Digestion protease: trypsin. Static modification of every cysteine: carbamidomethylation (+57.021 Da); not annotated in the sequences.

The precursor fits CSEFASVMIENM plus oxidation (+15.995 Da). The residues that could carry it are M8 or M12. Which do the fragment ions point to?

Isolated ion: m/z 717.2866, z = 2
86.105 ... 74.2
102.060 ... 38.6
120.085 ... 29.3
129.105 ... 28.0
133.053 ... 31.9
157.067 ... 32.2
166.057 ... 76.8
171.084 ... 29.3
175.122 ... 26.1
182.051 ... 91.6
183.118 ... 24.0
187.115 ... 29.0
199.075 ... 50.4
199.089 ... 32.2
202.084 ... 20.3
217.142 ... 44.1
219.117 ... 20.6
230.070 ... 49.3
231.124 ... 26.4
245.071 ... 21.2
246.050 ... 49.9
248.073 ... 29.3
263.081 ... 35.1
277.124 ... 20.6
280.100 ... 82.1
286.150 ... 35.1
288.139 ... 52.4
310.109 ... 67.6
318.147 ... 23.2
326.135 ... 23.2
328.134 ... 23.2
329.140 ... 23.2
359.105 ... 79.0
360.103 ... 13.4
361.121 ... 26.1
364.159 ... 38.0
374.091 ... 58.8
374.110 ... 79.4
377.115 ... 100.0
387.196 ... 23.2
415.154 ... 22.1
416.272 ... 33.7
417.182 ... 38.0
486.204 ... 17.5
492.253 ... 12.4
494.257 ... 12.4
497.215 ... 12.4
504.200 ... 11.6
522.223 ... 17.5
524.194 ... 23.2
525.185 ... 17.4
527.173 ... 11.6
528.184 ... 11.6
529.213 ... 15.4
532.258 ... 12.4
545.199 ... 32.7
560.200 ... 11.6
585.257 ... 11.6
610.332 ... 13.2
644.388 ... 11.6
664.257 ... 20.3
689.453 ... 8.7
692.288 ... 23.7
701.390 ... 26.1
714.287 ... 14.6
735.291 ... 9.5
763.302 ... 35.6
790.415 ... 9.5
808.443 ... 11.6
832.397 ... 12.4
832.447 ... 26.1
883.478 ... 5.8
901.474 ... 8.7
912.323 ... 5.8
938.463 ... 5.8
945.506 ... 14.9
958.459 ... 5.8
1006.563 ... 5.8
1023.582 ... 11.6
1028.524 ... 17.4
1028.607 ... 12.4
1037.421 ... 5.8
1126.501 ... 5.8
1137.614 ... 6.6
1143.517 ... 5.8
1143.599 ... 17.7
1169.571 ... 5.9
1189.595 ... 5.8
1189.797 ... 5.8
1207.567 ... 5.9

M12, not M8, is consistent with y1+ at 166.057, y2+ at 280.100 and y4+ at 522.223. The site of modification is M12; the peptide is CSEFASVMIENM[+15.9949].

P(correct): 99%
Identified fragments: y1+ (166.057), y2+ (280.100), y4+ (522.223), b2+ (248.073), b3+ (377.115), b4+ (524.194), b8+ (912.323), y2-NH3+ (263.081), y4-H2O+ (504.200), y6-NH3+ (735.291), b2-H2O+ (230.070), b3-H2O+ (359.105), b6-H2O+ (664.257), b7-H2O+ (763.302), SVM internal (318.147), SEF internal (364.159), immonium F (120.085), b3-H2O+ iso1 (360.103)